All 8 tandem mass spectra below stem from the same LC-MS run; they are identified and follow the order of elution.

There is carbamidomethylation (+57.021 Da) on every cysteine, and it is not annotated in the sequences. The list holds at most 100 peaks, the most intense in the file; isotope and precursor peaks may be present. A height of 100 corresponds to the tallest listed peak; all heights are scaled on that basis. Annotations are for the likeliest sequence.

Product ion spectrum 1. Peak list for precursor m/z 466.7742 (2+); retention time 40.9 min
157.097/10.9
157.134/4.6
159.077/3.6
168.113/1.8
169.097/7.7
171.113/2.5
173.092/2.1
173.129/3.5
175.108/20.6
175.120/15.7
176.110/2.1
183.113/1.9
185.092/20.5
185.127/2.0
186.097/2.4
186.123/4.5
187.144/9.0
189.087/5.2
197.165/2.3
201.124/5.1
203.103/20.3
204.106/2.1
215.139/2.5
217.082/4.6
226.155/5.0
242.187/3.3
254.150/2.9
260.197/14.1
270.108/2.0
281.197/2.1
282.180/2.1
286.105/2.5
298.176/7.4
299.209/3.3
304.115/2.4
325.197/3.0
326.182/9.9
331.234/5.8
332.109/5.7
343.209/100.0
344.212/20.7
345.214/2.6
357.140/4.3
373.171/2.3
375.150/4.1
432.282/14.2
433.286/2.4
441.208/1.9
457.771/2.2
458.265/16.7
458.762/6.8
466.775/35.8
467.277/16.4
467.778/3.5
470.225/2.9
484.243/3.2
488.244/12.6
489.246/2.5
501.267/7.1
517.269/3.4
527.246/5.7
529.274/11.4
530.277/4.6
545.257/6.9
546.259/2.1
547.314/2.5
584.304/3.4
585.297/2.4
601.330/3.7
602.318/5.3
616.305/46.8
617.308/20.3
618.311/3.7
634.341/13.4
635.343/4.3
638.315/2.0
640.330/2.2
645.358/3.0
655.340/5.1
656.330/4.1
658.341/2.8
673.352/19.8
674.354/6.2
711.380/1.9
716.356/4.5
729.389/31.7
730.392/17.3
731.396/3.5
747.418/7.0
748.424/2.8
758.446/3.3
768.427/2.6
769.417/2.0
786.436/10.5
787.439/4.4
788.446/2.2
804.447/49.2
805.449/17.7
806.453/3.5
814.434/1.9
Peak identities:
m/z 260.197: y2 +LK
m/z 331.234: y3 +A
m/z 432.282: y4 +T
m/z 547.314: y5 +D
m/z 634.341: y6 +S
m/z 747.418: y7 +L
m/z 804.447: y8 +G
m/z 186.123: b2 +KG
m/z 299.209: b3 +L
m/z 501.267: b5 +SD
m/z 602.318: b6 +T
m/z 673.352: b7 +A
m/z 786.436: b8 +L
m/z 242.187: y2-H2O
m/z 168.113: b2-H2O
m/z 169.097: b2-NH3
m/z 281.197: b3-H2O
m/z 282.180: b3-NH3
m/z 484.243: b5-NH3
m/z 584.304: b6-H2O
m/z 655.340: b7-H2O
m/z 656.330: b7-NH3
m/z 768.427: b8-H2O
m/z 645.358: a7
m/z 758.446: a8
m/z 457.771: prec-H2O^2+
m/z 458.265: prec-NH3^2+
m/z 466.775: prec^2+
m/z 286.105: int SDT-H2O
m/z 304.115: int SDT
m/z 373.171: int GLSD
m/z 375.150: int SDTA
m/z 433.286: y4 iso1
m/z 458.762: prec-NH3^2+ iso1
m/z 467.277: prec^2+ iso1
m/z 467.778: prec^2+ iso2
m/z 635.343: y6 iso1
m/z 674.354: b7 iso1
m/z 748.424: y7 iso1
m/z 787.439: b8 iso1
m/z 788.446: b8 iso2
m/z 805.449: y8 iso1
m/z 806.453: y8 iso2
Proposed sequence: KGLSDTALK (almost certain)
Backbone bonds with an ion: 8 of 8
Species: Ruegeria pomeroyi
Residues the ladder does not order: none
Another precursor seems to contribute: TTLSADPAR, charge 2, m/z 466.25; its peaks: y1 175.120, b2 203.103, y3 343.209, y5 529.274, y6 616.305, y7 729.389

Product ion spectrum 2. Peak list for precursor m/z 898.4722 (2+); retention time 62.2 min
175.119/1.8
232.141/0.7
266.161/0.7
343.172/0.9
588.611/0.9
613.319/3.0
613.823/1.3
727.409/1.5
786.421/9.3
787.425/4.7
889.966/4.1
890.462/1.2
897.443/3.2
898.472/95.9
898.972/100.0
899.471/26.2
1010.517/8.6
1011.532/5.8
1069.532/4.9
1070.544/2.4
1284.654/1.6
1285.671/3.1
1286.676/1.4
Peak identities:
m/z 175.119: y1 +R
m/z 232.141: y2 +G
m/z 786.421: y8
m/z 1069.532: y11 +PAD
m/z 613.319: y12^2+ +R
m/z 727.409: b7
m/z 1010.517: b10 +PAD
m/z 343.172: y3-NH3
m/z 889.966: prec-NH3^2+
m/z 898.472: prec^2+
m/z 613.823: y12^2+ iso1
m/z 787.425: y8 iso1
m/z 890.462: prec-NH3^2+ iso1
m/z 898.972: prec^2+ iso1
m/z 899.471: prec^2+ iso2
m/z 1070.544: y11 iso1
Proposed sequence: VAISAERPADAANAVQGR (highly likely)
Backbone bonds with an ion: 5 of 17
Species: Ruegeria pomeroyi
Residues the ladder does not order: V1-E6, P8-D10, A11-Q16

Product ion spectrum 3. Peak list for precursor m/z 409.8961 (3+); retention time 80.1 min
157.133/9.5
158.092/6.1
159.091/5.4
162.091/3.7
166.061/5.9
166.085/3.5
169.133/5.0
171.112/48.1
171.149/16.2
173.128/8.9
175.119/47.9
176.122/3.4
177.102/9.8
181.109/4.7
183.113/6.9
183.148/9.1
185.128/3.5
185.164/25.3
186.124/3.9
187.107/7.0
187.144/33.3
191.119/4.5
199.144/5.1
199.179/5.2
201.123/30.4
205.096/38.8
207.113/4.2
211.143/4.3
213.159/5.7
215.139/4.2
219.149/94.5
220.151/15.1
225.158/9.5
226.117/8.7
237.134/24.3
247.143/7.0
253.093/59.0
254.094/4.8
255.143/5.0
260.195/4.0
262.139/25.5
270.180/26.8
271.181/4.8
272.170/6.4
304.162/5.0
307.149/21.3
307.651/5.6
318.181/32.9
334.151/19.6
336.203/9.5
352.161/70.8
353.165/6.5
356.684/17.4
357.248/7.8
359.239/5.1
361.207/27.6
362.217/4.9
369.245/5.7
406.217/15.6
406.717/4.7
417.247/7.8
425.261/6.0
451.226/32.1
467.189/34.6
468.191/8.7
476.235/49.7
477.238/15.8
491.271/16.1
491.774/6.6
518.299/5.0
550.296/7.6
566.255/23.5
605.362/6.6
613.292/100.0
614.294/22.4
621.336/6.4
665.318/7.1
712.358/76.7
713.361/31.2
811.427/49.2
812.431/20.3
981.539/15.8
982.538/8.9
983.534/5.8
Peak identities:
m/z 262.139: y2 +DK
m/z 361.207: y3 +V
m/z 181.109: y3^2+
m/z 476.235: y4 +D
m/z 613.292: y5 +H
m/z 307.149: y5^2+
m/z 712.358: y6 +V
m/z 356.684: y6^2+
m/z 811.427: y7 +V
m/z 406.217: y7^2+
m/z 981.539: y9 +GL
m/z 491.271: y9^2+
m/z 247.143: b2 +VF
m/z 304.162: b3 +G
m/z 417.247: b4 +L
m/z 219.149: a2
m/z 171.112: int GL
m/z 171.149: int VV-CO
m/z 177.102: int FG-CO
m/z 185.164: int LV-CO
m/z 199.144: int VV
m/z 205.096: int FG
m/z 213.159: int LV
m/z 237.134: int VH
m/z 253.093: int HD
m/z 270.180: int GLV
m/z 318.181: int FGL
m/z 336.203: int VVH
m/z 352.161: int VHD
m/z 369.245: int GLVV
m/z 451.226: int VVHD
m/z 467.189: int HDVD
m/z 220.151: a2 iso1
m/z 254.094: int HD iso1
m/z 271.181: int GLV iso1
m/z 307.651: y5^2+ iso1
m/z 353.165: int VHD iso1
m/z 406.717: y7^2+ iso1
m/z 468.191: int HDVD iso1
m/z 477.238: y4 iso1
m/z 491.774: y9^2+ iso1
m/z 614.294: y5 iso1
m/z 713.361: y6 iso1
m/z 812.431: y7 iso1
m/z 982.538: y9 iso1
m/z 983.534: y9 iso2
Proposed sequence: VFGLVVHDVDK (almost certain)
Backbone bonds with an ion: 8 of 10
Species: Ruegeria pomeroyi
Residues the ladder does not order: V1-F2, D10-K11

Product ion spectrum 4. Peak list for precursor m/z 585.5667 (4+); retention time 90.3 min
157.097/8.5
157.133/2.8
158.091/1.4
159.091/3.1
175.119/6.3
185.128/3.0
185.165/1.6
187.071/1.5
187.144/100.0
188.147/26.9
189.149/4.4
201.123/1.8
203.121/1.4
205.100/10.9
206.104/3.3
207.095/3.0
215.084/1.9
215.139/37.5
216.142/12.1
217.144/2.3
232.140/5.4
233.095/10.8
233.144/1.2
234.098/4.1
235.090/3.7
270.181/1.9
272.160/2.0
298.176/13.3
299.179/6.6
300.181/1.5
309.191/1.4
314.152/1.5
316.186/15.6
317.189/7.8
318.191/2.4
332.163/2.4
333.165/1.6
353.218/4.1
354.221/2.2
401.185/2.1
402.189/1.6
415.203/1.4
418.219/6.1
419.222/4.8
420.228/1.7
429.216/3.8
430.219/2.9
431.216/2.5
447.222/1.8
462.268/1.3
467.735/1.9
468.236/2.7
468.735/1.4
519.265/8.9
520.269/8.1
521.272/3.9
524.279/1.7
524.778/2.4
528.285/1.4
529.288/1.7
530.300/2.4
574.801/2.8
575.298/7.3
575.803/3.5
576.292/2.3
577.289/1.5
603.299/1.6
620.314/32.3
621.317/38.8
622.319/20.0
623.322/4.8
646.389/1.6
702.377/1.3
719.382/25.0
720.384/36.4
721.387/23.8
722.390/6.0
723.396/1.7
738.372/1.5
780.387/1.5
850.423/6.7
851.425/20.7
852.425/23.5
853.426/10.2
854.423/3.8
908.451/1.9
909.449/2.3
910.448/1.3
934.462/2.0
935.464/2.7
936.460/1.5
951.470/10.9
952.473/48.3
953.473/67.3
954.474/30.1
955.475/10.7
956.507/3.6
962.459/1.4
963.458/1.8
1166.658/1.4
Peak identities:
m/z 175.119: y1 +R
m/z 530.300: y5
m/z 1166.658: y12
m/z 185.128: b2 +LA
m/z 158.091: y1-NH3
m/z 934.462: y19-H2O^2+
m/z 157.133: a2
Proposed sequence: LALVGDAAHGMHPIAGQGLNAGLR (highly likely)
Backbone bonds with an ion: 4 of 23
Species: Ruegeria pomeroyi
Residues the ladder does not order: L1-A2, L3-H12, P13-L19, N20-L23

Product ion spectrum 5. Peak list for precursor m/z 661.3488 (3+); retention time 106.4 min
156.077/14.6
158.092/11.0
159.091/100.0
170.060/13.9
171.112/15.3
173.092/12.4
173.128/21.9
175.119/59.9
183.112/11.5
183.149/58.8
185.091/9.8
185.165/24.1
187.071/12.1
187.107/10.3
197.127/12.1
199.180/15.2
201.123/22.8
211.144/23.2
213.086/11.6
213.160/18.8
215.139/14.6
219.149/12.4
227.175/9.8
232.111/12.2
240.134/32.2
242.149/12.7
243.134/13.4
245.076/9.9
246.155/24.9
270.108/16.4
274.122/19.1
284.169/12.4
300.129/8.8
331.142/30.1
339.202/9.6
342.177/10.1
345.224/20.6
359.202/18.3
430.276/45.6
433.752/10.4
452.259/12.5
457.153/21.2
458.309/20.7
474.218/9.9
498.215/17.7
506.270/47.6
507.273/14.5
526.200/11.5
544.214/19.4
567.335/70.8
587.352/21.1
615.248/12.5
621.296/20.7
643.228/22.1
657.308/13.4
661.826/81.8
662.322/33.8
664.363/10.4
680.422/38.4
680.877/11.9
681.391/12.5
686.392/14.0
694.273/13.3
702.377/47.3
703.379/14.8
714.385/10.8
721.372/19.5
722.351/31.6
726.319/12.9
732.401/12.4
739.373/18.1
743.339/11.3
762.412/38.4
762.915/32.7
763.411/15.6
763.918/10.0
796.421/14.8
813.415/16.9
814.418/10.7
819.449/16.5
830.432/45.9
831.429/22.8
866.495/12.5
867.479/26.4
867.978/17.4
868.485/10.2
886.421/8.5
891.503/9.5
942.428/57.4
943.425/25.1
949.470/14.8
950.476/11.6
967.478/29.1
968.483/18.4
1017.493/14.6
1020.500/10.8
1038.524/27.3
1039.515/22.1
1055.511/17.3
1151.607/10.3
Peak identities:
m/z 175.119: y1 +R
m/z 359.202: y3 +PS
m/z 506.270: y4 +F
m/z 621.296: y5 +D
m/z 722.351: y6 +T
m/z 942.428: y8 +GY
m/z 1055.511: y9 +I
m/z 213.160: b2 +IV
m/z 158.092: y1-NH3
m/z 342.177: y3-NH3
m/z 796.421: b8-H2O
m/z 185.165: a2
m/z 507.273: y4 iso1
m/z 943.425: y8 iso1
Proposed sequence: IVTENGVTIIGYTDFPSR (highly likely)
Backbone bonds with an ion: 8 of 17
Species: Ruegeria pomeroyi
Residues the ladder does not order: I1-V2, T3-I9, G11-Y12, P16-S17
Another precursor seems to contribute: EAIRPGDLDALQDEIGIR, charge 3, m/z 661.02; its peaks: y3 345.224, y4 458.309, y5 587.352, y6 702.377, b7 739.373, y7 830.432, b9 967.478, b10 1038.524, b11 1151.607

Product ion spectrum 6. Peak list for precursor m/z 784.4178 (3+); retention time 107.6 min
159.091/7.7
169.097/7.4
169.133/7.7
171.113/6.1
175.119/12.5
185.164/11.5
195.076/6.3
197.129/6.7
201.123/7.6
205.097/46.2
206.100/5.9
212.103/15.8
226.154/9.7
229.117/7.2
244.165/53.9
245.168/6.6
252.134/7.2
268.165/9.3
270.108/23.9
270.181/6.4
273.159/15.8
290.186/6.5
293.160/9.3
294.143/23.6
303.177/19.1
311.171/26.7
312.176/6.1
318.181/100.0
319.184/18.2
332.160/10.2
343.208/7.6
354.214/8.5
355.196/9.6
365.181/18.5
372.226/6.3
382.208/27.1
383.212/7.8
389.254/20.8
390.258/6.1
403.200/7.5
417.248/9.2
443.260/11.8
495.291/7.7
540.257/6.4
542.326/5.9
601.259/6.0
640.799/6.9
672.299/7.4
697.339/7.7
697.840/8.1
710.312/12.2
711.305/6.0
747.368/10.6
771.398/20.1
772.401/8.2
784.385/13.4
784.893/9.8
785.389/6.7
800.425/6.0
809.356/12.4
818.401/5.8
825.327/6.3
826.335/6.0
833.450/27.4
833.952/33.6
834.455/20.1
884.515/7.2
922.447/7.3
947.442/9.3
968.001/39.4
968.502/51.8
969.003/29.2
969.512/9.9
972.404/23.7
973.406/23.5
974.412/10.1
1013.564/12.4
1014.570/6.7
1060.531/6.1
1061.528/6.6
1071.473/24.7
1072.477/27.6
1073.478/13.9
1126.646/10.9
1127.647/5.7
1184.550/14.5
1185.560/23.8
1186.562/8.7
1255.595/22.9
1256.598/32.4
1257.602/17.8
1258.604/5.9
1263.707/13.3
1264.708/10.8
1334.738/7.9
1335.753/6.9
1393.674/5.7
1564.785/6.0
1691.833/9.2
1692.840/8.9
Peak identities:
m/z 244.165: y2 +PK
m/z 372.226: y3 +Q
m/z 443.260: y4 +A
m/z 542.326: y5 +V
m/z 884.515: y8 +TQL
m/z 1013.564: y9 +E
m/z 1126.646: y10 +I
m/z 1263.707: y11 +H
m/z 1334.738: y12 +A
m/z 833.450: y15^2+ +PAY
m/z 968.001: y18^2+ +PGD
m/z 205.097: b2 +FG
m/z 318.181: b3 +L
m/z 417.248: b4 +V
m/z 226.154: y2-H2O
m/z 354.214: y3-H2O
m/z 355.196: y3-NH3
m/z 290.186: a3
m/z 389.254: a4
m/z 270.108: int PGD
m/z 270.181: int GLV
m/z 332.160: int PAY
m/z 403.200: int PAYA
m/z 540.257: int PAYAH
m/z 601.259: int PGDPAY
m/z 206.100: b2 iso1
m/z 245.168: y2 iso1
m/z 319.184: b3 iso1
m/z 390.258: a4 iso1
m/z 833.952: y15^2+ iso1
m/z 834.455: y15^2+ iso2
m/z 968.502: y18^2+ iso1
m/z 969.003: y18^2+ iso2
m/z 969.512: y18^2+ iso3
m/z 1014.570: y9 iso1
m/z 1127.647: y10 iso1
m/z 1264.708: y11 iso1
m/z 1335.753: y12 iso1
Proposed sequence: FGLVPGDPAYAHIETQLVAQPK (almost certain)
Backbone bonds with an ion: 13 of 21
Species: Ruegeria pomeroyi
Residues the ladder does not order: F1-G2, P5-D7, P8-Y10, T15-L17, P21-K22
Another precursor seems to contribute: NPVAIVFDEYDAGR, charge 2, m/z 783.38; its peaks: y1 175.119, b2 212.103, y3 303.177, b3 311.171, b4 382.208, b5 495.291, y6 710.312, y8 972.404, y9 1071.473, y10 1184.550, y11 1255.595

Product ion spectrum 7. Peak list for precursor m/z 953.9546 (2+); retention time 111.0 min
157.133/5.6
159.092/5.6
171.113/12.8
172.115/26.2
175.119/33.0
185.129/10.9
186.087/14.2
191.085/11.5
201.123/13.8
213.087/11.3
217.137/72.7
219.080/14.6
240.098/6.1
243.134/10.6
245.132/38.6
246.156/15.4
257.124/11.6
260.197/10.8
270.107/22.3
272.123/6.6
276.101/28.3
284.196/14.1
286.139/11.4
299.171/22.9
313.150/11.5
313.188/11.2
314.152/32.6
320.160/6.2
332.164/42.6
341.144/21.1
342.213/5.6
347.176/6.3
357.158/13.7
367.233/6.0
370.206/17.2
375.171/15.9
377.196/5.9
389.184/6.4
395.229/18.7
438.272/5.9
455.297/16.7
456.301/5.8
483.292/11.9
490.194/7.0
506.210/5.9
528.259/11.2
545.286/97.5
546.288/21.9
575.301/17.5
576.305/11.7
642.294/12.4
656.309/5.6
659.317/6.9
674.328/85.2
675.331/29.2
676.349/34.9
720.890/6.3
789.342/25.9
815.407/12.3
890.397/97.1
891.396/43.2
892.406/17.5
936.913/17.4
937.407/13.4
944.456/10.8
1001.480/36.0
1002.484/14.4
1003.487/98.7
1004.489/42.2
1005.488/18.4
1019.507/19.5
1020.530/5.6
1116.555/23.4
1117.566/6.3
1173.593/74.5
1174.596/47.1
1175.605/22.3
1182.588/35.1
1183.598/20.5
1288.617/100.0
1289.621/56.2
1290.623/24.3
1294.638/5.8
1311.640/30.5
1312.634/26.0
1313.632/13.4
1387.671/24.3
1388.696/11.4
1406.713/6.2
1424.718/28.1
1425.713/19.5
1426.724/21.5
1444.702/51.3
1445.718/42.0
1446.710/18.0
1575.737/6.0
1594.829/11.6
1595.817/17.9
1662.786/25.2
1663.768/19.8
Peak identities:
m/z 175.119: y1 +R
m/z 246.156: y2 +A
m/z 377.196: y3 +M
m/z 545.286: y5 +PA
m/z 674.328: y6 +E
m/z 890.397: y8 +TD
m/z 1003.487: y9 +I
m/z 1173.593: y11 +GL
m/z 1288.617: y12 +D
m/z 1444.702: y14 +GV
m/z 1575.737: y15 +M
m/z 1662.786: y16 +S
m/z 245.132: b2 +MI
m/z 332.164: b3 +S
m/z 528.259: y5-NH3
m/z 314.152: b3-H2O
m/z 217.137: a2
m/z 171.113: int GL
m/z 191.085: int SM-CO
m/z 201.123: int IS
m/z 219.080: int SM
m/z 272.123: int GVD
m/z 276.101: int SMG
m/z 284.196: int GLI
m/z 286.139: int DGL
m/z 375.171: int SMGV
m/z 389.184: int ISMG
m/z 546.288: y5 iso1
m/z 675.331: y6 iso1
m/z 891.396: y8 iso1
m/z 892.406: y8 iso2
m/z 1004.489: y9 iso1
m/z 1005.488: y9 iso2
m/z 1174.596: y11 iso1
m/z 1175.605: y11 iso2
m/z 1289.621: y12 iso1
m/z 1290.623: y12 iso2
Proposed sequence: MISMGVDGLITDEPAMAR (almost certain)
Backbone bonds with an ion: 12 of 17
Species: Ruegeria pomeroyi
Residues the ladder does not order: M1-I2, G5-V6, G8-L9, T11-D12, P14-A15
Another precursor seems to contribute: LAQGLLEYETLTGEEIK, charge 2, m/z 954.00; its peaks: b2 185.129, y2 260.197, b3 313.188, b4 370.206, b5 483.292, y5 575.301, y6 676.349, y10 1182.588, y12 1424.718, y14 1594.829

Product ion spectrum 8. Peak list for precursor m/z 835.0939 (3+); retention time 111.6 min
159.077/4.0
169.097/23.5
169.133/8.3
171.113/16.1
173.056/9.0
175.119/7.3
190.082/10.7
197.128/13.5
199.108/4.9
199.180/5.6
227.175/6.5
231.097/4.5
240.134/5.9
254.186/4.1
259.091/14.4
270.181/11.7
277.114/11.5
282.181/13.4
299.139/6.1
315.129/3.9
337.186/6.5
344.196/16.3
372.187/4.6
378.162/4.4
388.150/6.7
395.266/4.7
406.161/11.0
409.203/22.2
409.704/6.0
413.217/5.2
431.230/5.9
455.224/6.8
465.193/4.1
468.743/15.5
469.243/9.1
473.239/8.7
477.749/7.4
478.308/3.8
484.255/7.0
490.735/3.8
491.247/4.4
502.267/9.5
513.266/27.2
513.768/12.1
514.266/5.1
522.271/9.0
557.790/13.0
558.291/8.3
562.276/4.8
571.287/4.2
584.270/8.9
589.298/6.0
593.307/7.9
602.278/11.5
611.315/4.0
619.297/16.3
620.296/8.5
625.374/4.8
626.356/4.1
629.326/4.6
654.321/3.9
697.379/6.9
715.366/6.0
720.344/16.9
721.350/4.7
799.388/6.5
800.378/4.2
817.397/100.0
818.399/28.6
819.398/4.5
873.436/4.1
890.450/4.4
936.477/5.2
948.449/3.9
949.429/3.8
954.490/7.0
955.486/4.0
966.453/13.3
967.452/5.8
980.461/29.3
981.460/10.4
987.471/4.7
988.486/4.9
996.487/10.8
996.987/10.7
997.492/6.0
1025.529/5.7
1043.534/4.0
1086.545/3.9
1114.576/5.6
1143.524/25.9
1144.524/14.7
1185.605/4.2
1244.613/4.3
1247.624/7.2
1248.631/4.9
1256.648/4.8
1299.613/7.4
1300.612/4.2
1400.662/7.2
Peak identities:
m/z 190.082: y2 +GN
m/z 277.114: y3 +S
m/z 378.162: y4 +T
m/z 465.193: y5 +S
m/z 966.453: y10
m/z 1247.624: y13 +PAI
m/z 171.113: b2 +VA
m/z 270.181: b3 +V
m/z 626.356: b6 +LNE
m/z 1043.534: b11
m/z 1114.576: b12 +A
m/z 1185.605: b13 +A
m/z 1256.648: b14 +A
m/z 173.056: y2-NH3
m/z 948.449: y10-H2O
m/z 949.429: y10-NH3
m/z 954.490: b10-H2O
m/z 1025.529: b11-H2O
m/z 955.486: b10-H2O iso1
m/z 967.452: y10 iso1
m/z 1248.631: y13 iso1
Proposed sequence: VAVLNEASTSAAAAPAIPVFSASTSGN (almost certain)
Backbone bonds with an ion: 12 of 26
Species: Ruegeria pomeroyi
Residues the ladder does not order: V1-A2, L4-E6, A7-A11, P15-I17, P18-A22, G26-N27

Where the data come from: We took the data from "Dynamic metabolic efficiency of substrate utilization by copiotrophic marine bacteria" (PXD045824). Species in the dataset: Alteromonas macleodii and Ruegeria pomeroyi DSS-3. The sample was digested using trypsin. Run on Orbitrap Fusion.